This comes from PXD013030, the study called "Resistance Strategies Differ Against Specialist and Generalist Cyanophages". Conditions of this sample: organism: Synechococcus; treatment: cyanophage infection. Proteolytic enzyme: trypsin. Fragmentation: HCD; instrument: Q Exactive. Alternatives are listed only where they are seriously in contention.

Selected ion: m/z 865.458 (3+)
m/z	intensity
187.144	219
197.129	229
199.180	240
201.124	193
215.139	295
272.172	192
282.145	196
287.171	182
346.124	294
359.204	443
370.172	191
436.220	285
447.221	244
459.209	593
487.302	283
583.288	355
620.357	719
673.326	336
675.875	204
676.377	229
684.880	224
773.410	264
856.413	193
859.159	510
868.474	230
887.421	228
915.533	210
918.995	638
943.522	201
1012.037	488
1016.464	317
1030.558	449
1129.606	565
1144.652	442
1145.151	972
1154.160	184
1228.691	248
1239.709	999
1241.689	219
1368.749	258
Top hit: no peptide assigned
Measured neutral mass: 2593.352 Da